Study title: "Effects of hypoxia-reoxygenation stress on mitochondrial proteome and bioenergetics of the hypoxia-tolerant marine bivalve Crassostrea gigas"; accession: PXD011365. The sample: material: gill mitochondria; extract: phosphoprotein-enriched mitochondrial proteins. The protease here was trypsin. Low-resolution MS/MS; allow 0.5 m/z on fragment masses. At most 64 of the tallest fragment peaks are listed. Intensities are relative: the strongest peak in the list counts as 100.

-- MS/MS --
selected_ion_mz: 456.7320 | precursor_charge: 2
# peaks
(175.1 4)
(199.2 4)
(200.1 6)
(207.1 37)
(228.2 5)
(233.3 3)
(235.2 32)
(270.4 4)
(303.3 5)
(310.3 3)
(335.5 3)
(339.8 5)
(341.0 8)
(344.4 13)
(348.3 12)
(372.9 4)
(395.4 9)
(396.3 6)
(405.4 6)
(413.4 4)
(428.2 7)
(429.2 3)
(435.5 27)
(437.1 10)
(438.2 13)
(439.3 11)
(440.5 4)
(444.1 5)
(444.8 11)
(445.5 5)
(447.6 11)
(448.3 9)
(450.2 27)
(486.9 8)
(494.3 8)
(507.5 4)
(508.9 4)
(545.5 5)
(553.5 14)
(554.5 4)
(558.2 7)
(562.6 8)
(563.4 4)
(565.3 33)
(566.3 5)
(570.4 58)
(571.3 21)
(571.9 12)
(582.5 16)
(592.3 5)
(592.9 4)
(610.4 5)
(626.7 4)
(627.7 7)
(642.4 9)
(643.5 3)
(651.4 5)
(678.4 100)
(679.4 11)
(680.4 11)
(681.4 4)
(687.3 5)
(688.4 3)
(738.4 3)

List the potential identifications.
SFLDFQR, 99%

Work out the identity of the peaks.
{"175.1": "y1", "207.1": "a2", "235.2": "b2", "303.3": "y2", "348.3": "b3", "450.2": "y3", "565.3": "y4", "566.3": "y4 isotope", "592.3": "b5-H2O", "610.4": "b5", "678.4": "y5", "679.4": "y5 isotope", "738.4": "b6"}

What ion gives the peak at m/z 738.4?
Ion: b6. m/z: 738.4. Corresponds to the first 6 residues (SFLDFQ), charge 1+.

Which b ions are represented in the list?
b2, b3, b5 and b6.

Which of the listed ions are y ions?
y1, y2, y3, y4 and y5.